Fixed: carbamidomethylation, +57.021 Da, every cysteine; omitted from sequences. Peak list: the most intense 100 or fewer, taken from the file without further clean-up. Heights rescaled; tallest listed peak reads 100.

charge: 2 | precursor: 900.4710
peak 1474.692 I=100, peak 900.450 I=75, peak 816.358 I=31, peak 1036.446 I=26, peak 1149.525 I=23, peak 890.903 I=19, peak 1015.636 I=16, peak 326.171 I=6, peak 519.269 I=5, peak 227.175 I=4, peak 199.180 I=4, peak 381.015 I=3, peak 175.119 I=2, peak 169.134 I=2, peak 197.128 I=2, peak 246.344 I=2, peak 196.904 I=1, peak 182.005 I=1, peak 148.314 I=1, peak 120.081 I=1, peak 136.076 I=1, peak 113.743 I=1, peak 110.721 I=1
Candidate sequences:
  IIVPVELGYPEDNWR | 0.90
Mods: none
Molecular formula: C84H126N20O24
Calculated mass: 1798.9254 Da
Error: +1.1 ppm
From protein: peptidylprolyl isomerase (CHLRE_12g534700v5, A0A2K3D521)
Taxon: Chlamydomonas reinhardtii
Observed mass: 1798.927 Da
Order not fixed by the main ion series: P4-E6, G8-Y9, P10-W14
Peak labels:
136.08  imm. Y
169.13  internal VP-CO
175.12  y1
197.13  internal VP
199.18  a2
227.18  b2
326.17  internal PVE
816.36  y6
1036.45  y8
1149.53  y9
1474.69  y12

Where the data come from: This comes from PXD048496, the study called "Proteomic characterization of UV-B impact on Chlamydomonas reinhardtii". Species of origin: Chlamydomonas reinhardtii. The digest was prepared with trypsin. Mass spectrometer: Q Exactive HF.